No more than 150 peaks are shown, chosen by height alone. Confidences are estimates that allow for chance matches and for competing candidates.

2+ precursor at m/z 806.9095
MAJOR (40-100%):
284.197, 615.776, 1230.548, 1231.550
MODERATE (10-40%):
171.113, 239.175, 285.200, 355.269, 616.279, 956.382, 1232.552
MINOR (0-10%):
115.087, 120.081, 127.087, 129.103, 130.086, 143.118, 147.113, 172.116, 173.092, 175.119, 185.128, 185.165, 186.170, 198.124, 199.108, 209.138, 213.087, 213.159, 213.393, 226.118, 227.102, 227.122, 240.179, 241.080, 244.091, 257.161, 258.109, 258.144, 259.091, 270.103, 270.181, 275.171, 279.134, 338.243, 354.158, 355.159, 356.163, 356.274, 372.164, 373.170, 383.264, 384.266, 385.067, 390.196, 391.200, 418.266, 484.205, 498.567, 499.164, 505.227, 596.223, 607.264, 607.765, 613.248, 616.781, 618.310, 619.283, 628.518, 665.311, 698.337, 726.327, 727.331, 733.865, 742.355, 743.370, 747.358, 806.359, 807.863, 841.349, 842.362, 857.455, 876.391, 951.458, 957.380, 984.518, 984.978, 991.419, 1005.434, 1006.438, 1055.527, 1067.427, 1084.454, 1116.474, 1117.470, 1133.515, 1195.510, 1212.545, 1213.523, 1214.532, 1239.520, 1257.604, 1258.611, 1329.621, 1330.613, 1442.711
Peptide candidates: {"VALVPQEEELDDQK": "near certain, 99%"}
Modifications: none
Chemical formula: C69H113N17O27
Calculated monoisotopic mass: 1611.7992 Da
Intensity explained: 84%
Bond coverage: 12 of 13
Protein match: X-ray repair cross-complementing protein 6 (XRCC6, P12956)
Location: 411-424
Neutral mass: 1611.804 Da
Ion assignments:
129.103: y1-H2O
130.086: y1-NH3
143.118: a2
147.113: y1
171.113: b2
172.116: b2 13C
185.128: internal AL
185.165: internal LV-CO
186.170: internal LV-CO 13C
198.124: internal PQ-CO
213.159: internal LV
226.118: internal PQ
227.122: internal PQ 13C
241.080: internal EE-H2O
244.091: internal DQ
257.161: y2-H2O
258.109: internal QE
258.144: y2-NH3
259.091: internal EE
275.171: y2
284.197: b3
285.200: b3 13C
355.159: internal PQE
355.269: a4
356.163: internal PQE 13C
356.274: a4 13C
383.264: b4
384.266: b4 13C
390.196: y3
391.200: y3 13C
484.205: internal PQEE
505.227: y4
607.264: y10-NH3^2+
607.765: y10-NH3^2+ 13C
613.248: internal PQEEE
615.776: y10^2+
616.279: y10^2+ 13C
616.781: y10^2+ 13C2
618.310: y5
665.311: y11^2+
726.327: internal PQEEEL
727.331: internal PQEEEL 13C
747.358: y6
876.391: y7
1005.434: y8
1006.438: y8 13C
1116.474: y9-NH3
1117.470: y9-NH3 13C
1133.515: y9
1212.545: y10-H2O
1213.523: y10-NH3
1214.532: y10-NH3 13C
1230.548: y10
1231.550: y10 13C
1232.552: y10 13C2
1329.621: y11
1330.613: y11 13C
1442.711: y12

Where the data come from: Sample organism: Homo sapiens. Sample details: strain: LoVo. The spectra were recorded with HCD fragmentation.